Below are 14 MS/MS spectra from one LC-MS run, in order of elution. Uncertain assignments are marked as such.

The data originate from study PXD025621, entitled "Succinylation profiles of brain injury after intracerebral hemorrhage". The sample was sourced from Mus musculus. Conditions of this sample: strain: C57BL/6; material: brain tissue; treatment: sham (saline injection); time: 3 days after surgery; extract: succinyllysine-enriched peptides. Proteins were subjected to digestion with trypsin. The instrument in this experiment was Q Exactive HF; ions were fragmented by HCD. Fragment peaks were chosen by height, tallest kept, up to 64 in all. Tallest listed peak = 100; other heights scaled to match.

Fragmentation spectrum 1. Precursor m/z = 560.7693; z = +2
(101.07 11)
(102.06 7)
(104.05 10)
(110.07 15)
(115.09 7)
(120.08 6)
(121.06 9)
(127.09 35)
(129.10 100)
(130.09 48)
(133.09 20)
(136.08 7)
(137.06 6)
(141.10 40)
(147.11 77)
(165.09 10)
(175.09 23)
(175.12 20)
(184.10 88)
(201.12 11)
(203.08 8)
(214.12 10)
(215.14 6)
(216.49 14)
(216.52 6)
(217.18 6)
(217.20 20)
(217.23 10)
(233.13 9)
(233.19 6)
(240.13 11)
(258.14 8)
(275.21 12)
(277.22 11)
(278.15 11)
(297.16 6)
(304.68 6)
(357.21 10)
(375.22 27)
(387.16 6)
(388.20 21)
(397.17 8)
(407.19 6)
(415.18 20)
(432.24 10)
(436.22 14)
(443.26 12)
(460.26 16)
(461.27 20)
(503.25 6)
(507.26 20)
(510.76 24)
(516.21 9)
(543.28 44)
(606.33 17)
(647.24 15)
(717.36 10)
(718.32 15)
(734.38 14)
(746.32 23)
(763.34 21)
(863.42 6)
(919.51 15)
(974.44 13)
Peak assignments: 147.11 -> y1 +K, 375.22 -> y2 +K(succ), 734.38 -> y5 +EMV, 503.25 -> y7^2 +RD, 387.16 -> b3 +DRD, 516.21 -> b4 +E, 647.24 -> b5 +M, 746.32 -> b6 +V, 974.44 -> b7 +K(succ), 129.10 -> y1-H2O, 130.09 -> y1-NH3, 357.21 -> y2-H2O, 717.36 -> y5-NH3, 718.32 -> a6, 102.06 -> imm E, 104.05 -> imm M
Rank 1: DRDEMVK(succ)K (prob. 90%)
Calculated monoisotopic mass: 1119.5230 Da
Protein match: Plasma membrane calcium-transporting ATPase 2 (Atp2b2, Q9R0K7)

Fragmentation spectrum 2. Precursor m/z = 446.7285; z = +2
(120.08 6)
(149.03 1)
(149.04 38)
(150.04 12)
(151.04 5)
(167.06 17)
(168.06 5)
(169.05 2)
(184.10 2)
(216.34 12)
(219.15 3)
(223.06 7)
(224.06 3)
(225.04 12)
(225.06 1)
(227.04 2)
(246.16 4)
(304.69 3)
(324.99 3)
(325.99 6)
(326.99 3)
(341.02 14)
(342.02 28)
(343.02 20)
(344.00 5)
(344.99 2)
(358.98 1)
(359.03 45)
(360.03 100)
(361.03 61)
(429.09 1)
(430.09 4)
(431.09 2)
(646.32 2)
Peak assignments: -
Rank 1: no reliable match

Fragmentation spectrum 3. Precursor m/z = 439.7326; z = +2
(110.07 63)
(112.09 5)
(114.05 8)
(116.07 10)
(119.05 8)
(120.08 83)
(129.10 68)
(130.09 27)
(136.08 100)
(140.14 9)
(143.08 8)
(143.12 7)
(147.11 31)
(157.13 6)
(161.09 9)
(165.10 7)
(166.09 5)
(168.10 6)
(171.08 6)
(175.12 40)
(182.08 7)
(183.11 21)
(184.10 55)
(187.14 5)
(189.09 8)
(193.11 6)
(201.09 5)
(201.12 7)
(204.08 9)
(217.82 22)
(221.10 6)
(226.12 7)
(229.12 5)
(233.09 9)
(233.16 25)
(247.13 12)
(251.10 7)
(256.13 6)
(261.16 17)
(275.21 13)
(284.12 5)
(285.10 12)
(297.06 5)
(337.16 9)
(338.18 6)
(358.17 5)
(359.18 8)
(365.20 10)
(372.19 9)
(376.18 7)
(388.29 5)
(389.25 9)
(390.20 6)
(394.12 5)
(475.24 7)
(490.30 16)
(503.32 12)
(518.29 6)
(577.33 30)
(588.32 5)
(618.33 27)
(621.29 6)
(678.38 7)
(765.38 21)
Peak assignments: 175.12 -> y1 +R, 389.25 -> y3 +TI, 490.30 -> y4 +T, 577.33 -> y5 +S, 678.38 -> y6 +T, 114.05 -> b1 +(ac)-A, 201.09 -> b2 +S, 284.12 -> b3-H2O, 112.09 -> imm R-NH3
Rank 1: (ac)-ASTSTTIR (prob. 90%)
Calculated monoisotopic mass: 877.4505 Da

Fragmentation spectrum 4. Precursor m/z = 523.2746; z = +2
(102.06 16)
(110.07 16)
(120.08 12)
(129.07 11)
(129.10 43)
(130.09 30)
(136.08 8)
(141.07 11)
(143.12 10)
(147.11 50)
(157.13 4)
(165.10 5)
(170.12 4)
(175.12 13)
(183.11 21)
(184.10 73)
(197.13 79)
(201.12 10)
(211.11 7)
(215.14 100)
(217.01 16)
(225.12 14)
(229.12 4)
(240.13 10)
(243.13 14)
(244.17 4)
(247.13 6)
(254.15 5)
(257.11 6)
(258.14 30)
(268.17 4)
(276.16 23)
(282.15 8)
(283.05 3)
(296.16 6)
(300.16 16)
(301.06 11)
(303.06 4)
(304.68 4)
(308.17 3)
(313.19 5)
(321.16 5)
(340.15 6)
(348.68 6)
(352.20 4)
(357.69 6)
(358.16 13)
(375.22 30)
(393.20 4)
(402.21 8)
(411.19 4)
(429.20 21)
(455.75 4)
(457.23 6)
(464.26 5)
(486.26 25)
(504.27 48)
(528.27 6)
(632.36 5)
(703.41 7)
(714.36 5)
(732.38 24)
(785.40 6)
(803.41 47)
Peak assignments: 147.11 -> y1 +K, 276.16 -> y2 +E, 375.22 -> y3 +V, 504.27 -> y4 +E, 732.38 -> y5 +K(succ), 803.41 -> y6 +A, 402.21 -> y6^2, 243.13 -> b2 +EL, 129.10 -> y1-H2O, 130.09 -> y1-NH3, 258.14 -> y2-H2O, 486.26 -> y4-H2O, 714.36 -> y5-H2O, 357.69 -> y5-H2O^2, 785.40 -> y6-H2O, 393.20 -> y6-H2O^2, 225.12 -> b2-H2O, 296.16 -> b3-H2O, 102.06 -> a1, 215.14 -> a2, 201.12 -> int(EV-CO), 211.11 -> int(EV-H2O), 229.12 -> int(EV), 300.16 -> int(AK(succ)), 411.19 -> int(AK(succ)E-H2O), 429.20 -> int(AK(succ)E), 457.23 -> int(K(succ)EV), 528.27 -> int(AK(succ)EV)
Rank 1: ELAK(succ)EVEK (prob. 98%)
Calculated monoisotopic mass: 1044.5339 Da
Protein match: 3-hydroxyisobutyrate dehydrogenase, mitochondrial (Hibadh, Q99L13)

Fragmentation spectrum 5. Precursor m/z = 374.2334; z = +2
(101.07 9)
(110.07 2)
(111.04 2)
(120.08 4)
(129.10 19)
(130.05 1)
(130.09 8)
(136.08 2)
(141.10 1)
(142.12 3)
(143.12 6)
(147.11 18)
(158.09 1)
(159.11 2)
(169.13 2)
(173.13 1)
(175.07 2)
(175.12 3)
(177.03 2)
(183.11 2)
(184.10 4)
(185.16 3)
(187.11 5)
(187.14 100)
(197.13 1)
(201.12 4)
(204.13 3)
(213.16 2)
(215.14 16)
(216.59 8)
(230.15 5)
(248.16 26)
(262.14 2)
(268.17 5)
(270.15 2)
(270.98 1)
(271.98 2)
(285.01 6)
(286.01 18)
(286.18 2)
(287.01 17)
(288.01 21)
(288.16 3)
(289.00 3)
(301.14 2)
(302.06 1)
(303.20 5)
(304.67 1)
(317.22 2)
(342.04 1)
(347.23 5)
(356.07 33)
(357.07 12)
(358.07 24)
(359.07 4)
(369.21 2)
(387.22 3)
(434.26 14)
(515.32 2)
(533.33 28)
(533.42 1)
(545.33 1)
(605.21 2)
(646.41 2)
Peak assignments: 147.11 -> y1 +K, 248.16 -> y2 +T, 347.23 -> y3 +V, 434.26 -> y4 +S, 533.33 -> y5 +V, 646.41 -> y6 +L, 215.14 -> b2 +TL, 129.10 -> y1-H2O, 130.09 -> y1-NH3, 230.15 -> y2-H2O, 515.32 -> y5-H2O, 197.13 -> b2-H2O, 187.14 -> a2, 159.11 -> int(VS-CO), 173.13 -> int(VT-CO), 183.11 -> int(VT-H2O), 185.16 -> int(LV-CO), 187.11 -> int(VS), 201.12 -> int(VT), 213.16 -> int(LV), 268.17 -> int(VSV-H2O), 270.15 -> int(SVT-H2O), 286.18 -> int(VSV), 288.16 -> int(SVT), 387.22 -> int(VSVT)
Rank 1: TLVSVTK (prob. 98%)
Calculated monoisotopic mass: 746.4538 Da
Protein match: Heat shock protein HSP 90-alpha (Hsp90aa1, P07901)

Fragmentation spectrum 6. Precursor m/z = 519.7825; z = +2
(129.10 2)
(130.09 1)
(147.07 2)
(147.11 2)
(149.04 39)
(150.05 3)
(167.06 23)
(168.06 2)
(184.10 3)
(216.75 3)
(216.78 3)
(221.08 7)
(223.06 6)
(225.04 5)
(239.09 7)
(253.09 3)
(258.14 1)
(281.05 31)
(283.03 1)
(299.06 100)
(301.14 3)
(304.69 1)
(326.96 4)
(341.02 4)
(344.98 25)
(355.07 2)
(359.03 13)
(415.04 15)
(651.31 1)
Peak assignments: 147.11 -> y1 +K, 253.09 -> b2 +DH, 651.31 -> b6, 129.10 -> y1-H2O, 130.09 -> y1-NH3, 258.14 -> y2-NH3
Rank 1: DHAVDLIQK (prob. 55%)

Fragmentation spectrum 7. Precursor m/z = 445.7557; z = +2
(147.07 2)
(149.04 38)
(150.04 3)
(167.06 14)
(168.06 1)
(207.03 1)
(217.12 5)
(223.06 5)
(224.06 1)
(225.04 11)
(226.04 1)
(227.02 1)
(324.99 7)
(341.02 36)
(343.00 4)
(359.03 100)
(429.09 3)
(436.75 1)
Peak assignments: -
Rank 1: none found

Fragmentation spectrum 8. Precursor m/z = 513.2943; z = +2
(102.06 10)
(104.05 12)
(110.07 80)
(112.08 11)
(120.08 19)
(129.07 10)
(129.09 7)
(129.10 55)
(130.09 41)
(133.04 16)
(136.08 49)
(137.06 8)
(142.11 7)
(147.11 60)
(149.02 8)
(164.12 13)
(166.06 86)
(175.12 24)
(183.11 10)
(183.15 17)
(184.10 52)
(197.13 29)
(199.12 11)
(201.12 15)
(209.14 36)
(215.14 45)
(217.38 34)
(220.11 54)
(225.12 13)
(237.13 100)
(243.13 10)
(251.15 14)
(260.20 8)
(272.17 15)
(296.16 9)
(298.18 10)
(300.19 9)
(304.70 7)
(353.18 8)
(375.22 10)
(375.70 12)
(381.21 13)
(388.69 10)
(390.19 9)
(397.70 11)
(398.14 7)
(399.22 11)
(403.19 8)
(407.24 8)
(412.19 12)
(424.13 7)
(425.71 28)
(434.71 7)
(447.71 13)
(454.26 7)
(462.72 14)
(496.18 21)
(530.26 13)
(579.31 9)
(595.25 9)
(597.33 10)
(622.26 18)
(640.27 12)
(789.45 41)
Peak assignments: 147.11 -> y1 +K, 260.20 -> y2 +I, 579.31 -> y5 +STM, 789.45 -> y7 +PI, 237.13 -> b2 +VH, 129.10 -> y1-H2O, 130.09 -> y1-NH3, 209.14 -> a2, 298.18 -> int(PIS), 399.22 -> int(PIST), 530.26 -> int(PISTM), 104.05 -> imm M, 110.07 -> imm H
Rank 1: VHPISTMIK (prob. 55%)

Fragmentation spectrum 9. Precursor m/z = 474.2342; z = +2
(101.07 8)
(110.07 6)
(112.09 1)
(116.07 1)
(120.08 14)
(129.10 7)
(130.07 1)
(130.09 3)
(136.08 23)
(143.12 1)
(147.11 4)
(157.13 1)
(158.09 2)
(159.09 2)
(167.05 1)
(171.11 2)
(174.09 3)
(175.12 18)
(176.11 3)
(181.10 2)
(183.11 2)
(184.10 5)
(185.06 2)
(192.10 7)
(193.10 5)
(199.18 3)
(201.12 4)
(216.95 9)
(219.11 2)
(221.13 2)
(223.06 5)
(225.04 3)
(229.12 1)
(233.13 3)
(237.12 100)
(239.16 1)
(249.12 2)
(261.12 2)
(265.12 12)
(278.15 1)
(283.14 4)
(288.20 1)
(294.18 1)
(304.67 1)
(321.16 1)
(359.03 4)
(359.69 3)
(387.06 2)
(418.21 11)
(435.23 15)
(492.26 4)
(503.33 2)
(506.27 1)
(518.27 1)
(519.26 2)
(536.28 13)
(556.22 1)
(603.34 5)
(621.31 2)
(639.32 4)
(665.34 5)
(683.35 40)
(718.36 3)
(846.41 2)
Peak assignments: 175.12 -> y1 +R, 435.23 -> y3 +PY, 536.28 -> y4 +T, 683.35 -> y5 +F, 846.41 -> y6 +Y, 265.12 -> b2 +TY, 158.09 -> y1-NH3, 321.16 -> y2-NH3, 418.21 -> y3-NH3, 518.27 -> y4-H2O, 519.26 -> y4-NH3, 665.34 -> y5-H2O, 237.12 -> a2, 221.13 -> int(FT-CO), 233.13 -> int(PY-CO), 249.12 -> int(FT), 261.12 -> int(PY), 112.09 -> imm R-NH3, 120.08 -> imm F, 136.08 -> imm Y
Rank 1: TYFTPYR (prob. 90%)
Calculated monoisotopic mass: 946.4549 Da
Protein match: Ly-6/neurotoxin-like protein 1 (Lynx1, P0DP60)

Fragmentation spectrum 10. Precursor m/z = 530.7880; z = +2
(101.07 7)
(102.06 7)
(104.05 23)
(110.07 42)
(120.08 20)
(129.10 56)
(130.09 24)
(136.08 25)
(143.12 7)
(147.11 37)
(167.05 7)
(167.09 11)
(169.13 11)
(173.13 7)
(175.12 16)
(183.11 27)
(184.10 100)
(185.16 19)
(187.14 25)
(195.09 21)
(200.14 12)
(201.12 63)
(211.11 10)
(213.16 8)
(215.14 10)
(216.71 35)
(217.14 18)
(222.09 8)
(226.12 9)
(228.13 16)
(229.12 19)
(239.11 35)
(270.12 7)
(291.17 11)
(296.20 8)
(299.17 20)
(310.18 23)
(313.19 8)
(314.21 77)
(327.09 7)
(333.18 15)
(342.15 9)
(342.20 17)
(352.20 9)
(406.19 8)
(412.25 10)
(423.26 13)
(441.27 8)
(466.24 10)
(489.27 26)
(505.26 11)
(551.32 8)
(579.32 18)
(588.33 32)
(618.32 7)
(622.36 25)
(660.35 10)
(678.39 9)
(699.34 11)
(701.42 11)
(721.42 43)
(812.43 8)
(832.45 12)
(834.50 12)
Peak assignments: 147.11 -> y1 +K, 333.18 -> y3 +GE, 489.27 -> y5 +GV, 588.33 -> y6 +V, 701.42 -> y7 +I, 832.45 -> y8 +M, 229.12 -> b2 +EV, 129.10 -> y1-H2O, 130.09 -> y1-NH3, 211.11 -> b2-H2O, 342.15 -> b3-H2O, 102.06 -> a1, 201.12 -> a2, 313.19 -> int(VGVG), 104.05 -> imm M
Rank 1: EVMIVGVGEK (prob. 95%)
Calculated monoisotopic mass: 1059.5634 Da
Protein match: ATP synthase F(1) complex subunit gamma, mitochondrial (Atp5f1c, Q91VR2)

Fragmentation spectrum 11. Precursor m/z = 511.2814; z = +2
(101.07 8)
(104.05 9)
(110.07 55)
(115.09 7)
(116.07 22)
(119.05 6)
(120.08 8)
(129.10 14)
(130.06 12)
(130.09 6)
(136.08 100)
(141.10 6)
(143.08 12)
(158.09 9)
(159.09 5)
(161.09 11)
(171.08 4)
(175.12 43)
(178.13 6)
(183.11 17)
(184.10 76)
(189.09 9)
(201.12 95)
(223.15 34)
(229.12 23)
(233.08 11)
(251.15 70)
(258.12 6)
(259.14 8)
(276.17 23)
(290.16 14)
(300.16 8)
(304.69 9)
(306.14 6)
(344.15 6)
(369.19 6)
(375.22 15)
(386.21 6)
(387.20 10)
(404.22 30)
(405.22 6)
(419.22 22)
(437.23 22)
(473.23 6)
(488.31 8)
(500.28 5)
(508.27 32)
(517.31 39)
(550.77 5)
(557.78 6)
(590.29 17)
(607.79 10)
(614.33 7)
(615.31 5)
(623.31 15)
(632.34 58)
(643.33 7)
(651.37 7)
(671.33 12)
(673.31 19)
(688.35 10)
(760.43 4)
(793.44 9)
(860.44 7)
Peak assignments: 375.22 -> y2 +K(succ)K, 488.31 -> y3 +I, 651.37 -> y4 +Y, 793.44 -> y6 +AA, 229.12 -> b2 +DI, 300.16 -> b3 +A, 129.10 -> y1-H2O, 130.09 -> y1-NH3, 201.12 -> a2, 306.14 -> int(AAY), 136.08 -> imm Y
Rank 1: DIAAYIK(succ)K (prob. 75%)

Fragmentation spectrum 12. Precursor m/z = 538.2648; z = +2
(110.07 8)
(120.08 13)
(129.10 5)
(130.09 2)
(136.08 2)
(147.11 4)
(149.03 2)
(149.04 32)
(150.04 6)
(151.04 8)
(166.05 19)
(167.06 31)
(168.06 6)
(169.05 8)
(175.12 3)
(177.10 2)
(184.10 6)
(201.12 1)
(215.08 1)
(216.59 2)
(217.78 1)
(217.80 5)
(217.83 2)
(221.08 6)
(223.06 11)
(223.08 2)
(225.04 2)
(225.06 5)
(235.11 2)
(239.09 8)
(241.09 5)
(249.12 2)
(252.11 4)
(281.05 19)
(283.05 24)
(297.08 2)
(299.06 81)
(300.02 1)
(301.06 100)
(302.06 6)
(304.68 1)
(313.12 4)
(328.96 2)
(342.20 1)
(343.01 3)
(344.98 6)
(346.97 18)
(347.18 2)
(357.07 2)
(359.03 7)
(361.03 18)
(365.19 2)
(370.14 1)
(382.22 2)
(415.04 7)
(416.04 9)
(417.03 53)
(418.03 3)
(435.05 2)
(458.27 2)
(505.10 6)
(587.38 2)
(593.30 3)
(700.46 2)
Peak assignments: -
Rank 1: no peptide assigned

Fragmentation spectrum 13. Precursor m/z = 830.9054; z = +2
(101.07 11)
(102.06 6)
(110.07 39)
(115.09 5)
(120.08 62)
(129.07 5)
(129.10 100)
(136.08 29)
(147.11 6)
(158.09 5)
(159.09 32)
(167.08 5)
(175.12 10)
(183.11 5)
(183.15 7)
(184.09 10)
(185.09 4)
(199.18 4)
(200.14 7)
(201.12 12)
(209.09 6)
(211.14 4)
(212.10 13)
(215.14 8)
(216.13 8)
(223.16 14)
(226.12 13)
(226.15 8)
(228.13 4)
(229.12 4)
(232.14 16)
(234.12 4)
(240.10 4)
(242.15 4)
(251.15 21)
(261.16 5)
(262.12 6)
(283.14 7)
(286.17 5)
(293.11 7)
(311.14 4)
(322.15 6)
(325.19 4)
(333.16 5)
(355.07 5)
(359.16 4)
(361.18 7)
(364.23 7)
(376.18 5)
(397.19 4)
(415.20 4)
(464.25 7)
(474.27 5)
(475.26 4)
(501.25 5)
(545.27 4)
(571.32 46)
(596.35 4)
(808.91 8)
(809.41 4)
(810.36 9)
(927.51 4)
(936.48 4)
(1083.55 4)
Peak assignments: 147.11 -> y1 +K, 261.16 -> y2 +N, 376.18 -> y3 +D, 936.48 -> y8, 1083.55 -> y9 +F, 229.12 -> b2 +EV, 415.20 -> b3 +W, 129.10 -> y1-H2O, 359.16 -> y3-NH3, 397.19 -> b3-H2O, 102.06 -> a1, 201.12 -> a2, 101.07 -> imm Q, 120.08 -> imm F, 136.08 -> imm Y, 159.09 -> imm W
Rank 1: EVWYFGLQYVDNK (prob. 85%)
Calculated monoisotopic mass: 1659.7933 Da
Protein match: Ezrin (Ezr, P26040)

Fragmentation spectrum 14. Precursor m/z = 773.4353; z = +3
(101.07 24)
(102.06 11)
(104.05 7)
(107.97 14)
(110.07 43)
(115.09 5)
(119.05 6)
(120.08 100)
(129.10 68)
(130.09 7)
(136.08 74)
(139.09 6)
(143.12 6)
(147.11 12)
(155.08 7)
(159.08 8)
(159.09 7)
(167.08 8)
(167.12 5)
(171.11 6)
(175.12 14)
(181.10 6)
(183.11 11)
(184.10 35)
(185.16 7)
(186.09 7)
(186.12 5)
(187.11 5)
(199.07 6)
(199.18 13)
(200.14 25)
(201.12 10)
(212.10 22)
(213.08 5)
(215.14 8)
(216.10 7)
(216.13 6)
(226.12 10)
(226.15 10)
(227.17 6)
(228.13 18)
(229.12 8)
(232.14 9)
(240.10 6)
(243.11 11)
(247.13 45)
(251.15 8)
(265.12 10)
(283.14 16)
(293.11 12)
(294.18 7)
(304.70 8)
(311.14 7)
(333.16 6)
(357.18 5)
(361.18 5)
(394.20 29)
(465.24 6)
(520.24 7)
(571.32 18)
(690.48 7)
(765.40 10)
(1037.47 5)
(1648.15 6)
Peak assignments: -
Rank 1: none found